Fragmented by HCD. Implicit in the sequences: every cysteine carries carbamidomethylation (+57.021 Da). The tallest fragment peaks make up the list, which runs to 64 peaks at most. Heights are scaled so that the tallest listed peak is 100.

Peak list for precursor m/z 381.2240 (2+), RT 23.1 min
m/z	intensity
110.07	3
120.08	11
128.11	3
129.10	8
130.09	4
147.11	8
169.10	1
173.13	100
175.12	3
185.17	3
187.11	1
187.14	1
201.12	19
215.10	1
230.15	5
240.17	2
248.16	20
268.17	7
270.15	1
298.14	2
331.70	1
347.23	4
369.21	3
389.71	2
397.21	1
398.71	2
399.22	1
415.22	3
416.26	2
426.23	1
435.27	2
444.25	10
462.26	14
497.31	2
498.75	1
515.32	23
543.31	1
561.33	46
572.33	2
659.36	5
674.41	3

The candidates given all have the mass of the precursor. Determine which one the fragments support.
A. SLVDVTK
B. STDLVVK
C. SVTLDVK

Option A, SLVDVTK.

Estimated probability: 0.99
Peak assignments: 129.10 y1-H2O, 130.09 y1-NH3, 147.11 y1, 173.13 a2, 187.11 int. VD-CO, 201.12 b2, 215.10 int. VD, 230.15 y2-H2O, 248.16 y2, 347.23 y3, 397.21 b4-H2O, 415.22 b4, 444.25 y4-H2O, 462.26 y4, 543.31 y5-H2O, 561.33 y5, 674.41 y6